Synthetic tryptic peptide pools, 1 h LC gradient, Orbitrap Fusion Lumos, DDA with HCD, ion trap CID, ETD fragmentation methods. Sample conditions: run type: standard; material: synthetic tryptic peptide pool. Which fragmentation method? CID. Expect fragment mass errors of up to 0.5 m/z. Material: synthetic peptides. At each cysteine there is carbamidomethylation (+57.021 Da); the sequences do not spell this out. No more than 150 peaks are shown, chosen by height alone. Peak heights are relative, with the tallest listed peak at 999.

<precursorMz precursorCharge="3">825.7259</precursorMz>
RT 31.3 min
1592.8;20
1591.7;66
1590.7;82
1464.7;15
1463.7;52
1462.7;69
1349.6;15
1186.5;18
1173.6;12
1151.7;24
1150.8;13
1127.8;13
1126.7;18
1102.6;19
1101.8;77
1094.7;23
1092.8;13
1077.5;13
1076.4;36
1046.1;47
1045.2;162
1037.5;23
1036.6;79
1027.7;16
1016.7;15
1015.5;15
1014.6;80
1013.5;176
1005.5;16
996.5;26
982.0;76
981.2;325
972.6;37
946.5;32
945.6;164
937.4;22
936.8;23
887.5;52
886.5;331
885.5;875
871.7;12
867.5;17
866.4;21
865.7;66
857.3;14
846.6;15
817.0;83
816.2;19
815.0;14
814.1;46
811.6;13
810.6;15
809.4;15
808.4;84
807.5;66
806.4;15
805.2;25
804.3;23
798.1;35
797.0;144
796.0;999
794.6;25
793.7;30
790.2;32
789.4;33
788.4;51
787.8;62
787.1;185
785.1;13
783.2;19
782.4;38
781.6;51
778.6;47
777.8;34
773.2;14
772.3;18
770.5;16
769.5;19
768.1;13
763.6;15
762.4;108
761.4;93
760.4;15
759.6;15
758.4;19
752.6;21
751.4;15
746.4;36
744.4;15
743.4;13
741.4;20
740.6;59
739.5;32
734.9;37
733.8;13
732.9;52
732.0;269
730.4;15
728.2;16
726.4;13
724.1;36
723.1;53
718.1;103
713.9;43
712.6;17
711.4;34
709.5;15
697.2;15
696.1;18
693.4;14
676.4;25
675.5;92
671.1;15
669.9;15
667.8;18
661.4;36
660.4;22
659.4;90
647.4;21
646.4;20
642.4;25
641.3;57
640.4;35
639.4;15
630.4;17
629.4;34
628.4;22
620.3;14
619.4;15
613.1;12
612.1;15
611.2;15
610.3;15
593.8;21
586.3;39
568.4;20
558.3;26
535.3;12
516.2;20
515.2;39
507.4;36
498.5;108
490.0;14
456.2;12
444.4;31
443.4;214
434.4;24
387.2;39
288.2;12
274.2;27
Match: SGELQACSSEHYLQPETNGVIR (almost certain)
Formula: C103H163N31O38S | Theoretical neutral mass: 2474.1496 Da | Backbone bonds with an ion: 13 of 21 | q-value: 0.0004 | Stretches of unproven order: S1-E3, L4-Q5, N18-R22
Matched peaks: y5 at 558.3; y6 at 659.4; y7 at 788.4; y8 at 885.5; y8^2+ at 443.4; y9 at 1013.5; y12^2+ at 713.9; y13^2+ at 778.6; y15^2+ at 865.7; y16^2+ at 945.6; y17^2+ at 981.2; y19^2+ at 1101.8; b3 at 274.2; b5 at 515.2; b6 at 586.3; b7 at 746.4; b11^2+ at 593.8; b12^2+ at 675.5; b13 at 1462.7; b13^2+ at 732.0; b14 at 1590.7; b14^2+ at 796.0; y9-17 at 996.5; b14-18^2+ at 787.1; y18^2+ or b19^2+ at 1045.2; y6 isotope at 660.4; y7 isotope at 789.4; y8 isotope at 886.5; y9 isotope at 1014.6; b13 isotope at 1463.7; b14 isotope at 1591.7